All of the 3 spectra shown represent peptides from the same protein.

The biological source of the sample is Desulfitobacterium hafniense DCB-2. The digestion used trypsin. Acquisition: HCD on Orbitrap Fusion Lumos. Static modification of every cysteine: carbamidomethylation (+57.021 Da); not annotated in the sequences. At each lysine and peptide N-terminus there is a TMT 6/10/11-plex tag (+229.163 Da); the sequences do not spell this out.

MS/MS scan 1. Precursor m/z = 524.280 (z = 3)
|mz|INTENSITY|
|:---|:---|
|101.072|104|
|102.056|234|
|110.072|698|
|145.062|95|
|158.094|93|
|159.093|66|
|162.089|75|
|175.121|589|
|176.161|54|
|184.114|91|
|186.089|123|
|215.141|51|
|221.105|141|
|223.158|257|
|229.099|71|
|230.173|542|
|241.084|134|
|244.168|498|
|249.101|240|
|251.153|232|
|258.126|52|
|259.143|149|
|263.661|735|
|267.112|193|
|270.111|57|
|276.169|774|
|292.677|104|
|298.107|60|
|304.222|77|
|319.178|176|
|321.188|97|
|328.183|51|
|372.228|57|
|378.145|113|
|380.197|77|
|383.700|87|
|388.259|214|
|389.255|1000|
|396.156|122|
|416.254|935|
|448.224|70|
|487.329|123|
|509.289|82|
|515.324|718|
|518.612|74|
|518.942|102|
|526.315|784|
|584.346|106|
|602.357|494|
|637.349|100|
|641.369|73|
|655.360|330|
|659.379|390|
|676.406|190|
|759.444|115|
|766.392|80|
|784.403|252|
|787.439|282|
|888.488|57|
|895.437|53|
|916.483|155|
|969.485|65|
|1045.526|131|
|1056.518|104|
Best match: WVSGQEEHITR
Confidence: 99%
Peak identities: y1 +R = 175.12, y2 +T = 276.17, y3 +I = 389.26, y4 +H = 526.32, y4^2 = 263.66, y5 +E = 655.36, y5^2 = 328.18, y6 +E = 784.40, y8 +GQ = 969.49, y9 +S = 1056.52, b1 +W = 416.25, b2 +V = 515.32, b3 +S = 602.36, b4 +G = 659.38, b5 +Q = 787.44, b6 +E = 916.48, b7 +E = 1045.53, y1-17 = 158.09, y2-17 = 259.14, y3-17 = 372.23, y4-17 = 509.29, y5-18 = 637.35, y5-18^2 = 319.18, y6-18 = 766.39, y6-18^2 = 383.70, y7-17 = 895.44, y7-17^2 = 448.22, b3-18 = 584.35, b4-18 = 641.37, a1 = 388.26, a2 = 487.33, a5 = 759.44, a6 = 888.49, prec-17^3 = 518.61, SG internal = 145.06, GQ internal = 186.09, IT internal = 215.14, HI-28 internal = 223.16, EH-18 internal = 249.10, HI internal = 251.15, EH internal = 267.11, EEH-18 internal = 378.15, EHI internal = 380.20, EEH internal = 396.16, imm. Q = 101.07, imm. E = 102.06, imm. H = 110.07, imm. W = 159.09, intact tag = 230.17, prec-17^3 13C = 518.94

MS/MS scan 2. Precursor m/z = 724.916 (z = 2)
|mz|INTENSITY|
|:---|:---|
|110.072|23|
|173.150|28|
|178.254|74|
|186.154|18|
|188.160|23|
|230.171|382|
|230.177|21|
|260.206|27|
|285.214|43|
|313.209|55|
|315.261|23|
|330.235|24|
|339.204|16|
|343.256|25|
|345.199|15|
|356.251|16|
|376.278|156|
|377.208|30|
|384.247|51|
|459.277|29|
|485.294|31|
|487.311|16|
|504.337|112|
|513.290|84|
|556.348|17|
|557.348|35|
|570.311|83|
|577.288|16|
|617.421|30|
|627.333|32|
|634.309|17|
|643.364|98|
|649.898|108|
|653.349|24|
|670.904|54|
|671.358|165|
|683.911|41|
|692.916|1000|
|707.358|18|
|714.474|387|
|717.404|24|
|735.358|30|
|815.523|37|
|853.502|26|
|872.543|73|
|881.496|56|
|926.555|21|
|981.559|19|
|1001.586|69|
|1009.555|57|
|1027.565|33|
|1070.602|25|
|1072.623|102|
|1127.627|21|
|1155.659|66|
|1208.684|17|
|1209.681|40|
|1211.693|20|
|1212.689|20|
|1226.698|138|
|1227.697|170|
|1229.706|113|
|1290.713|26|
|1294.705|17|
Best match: M[Oxidation]AEGTPLQK
Confidence: 99%
Peak identities: y1 +K = 376.28, y2 +Q = 504.34, y3 +L = 617.42, y4 +P = 714.47, y5 +T = 815.52, y6 +G = 872.54, y7 +E = 1001.59, y8 +A = 1072.62, b1 +M[Oxidation] = 377.21, b3 +AE = 577.29, b4 +G = 634.31, b5 +T = 735.36, y2-17 = 487.31, b2-64 = 384.25, b3-64 = 513.29, b4-64 = 570.31, b5-64 = 671.36, b7-64 = 881.50, b8-64 = 1009.56, a5 = 707.36, prec-64^2 = 692.92, PLQ internal = 339.20, intact tag = 230.17

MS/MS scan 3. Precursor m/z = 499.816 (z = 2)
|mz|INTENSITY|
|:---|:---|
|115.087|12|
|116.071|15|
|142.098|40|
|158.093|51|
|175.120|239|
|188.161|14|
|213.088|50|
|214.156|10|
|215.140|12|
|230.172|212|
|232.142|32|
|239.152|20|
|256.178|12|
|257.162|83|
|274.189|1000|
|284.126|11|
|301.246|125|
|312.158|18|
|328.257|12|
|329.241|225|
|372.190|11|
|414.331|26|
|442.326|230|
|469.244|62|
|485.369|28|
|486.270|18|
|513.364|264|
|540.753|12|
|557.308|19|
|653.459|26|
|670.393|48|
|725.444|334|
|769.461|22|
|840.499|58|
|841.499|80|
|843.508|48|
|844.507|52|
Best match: VLAPDVR
Confidence: 98%
Peak identities: y1 +R = 175.12, y2 +V = 274.19, y4 +PD = 486.27, y5 +A = 557.31, y6 +L = 670.39, b1 +V = 329.24, b2 +L = 442.33, b3 +A = 513.36, b5 +PD = 725.44, y1-17 = 158.09, y2-18 = 256.18, y2-17 = 257.16, y3-17 = 372.19, y4-17 = 469.24, a1 = 301.25, a2 = 414.33, a3 = 485.37, PD internal = 213.09, APD internal = 284.13, PDV internal = 312.16, intact tag = 230.17

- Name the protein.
  Short-chain dehydrogenase/reductase SDR (Dhaf_3341, B8G2K9).

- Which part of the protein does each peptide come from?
  VLAPDVR (173-179), WVSGQEEHITR (192-202), MAEGTPLQK (203-211).

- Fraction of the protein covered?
  The sequence coverage is 27 of 245 residues, equal to 11%.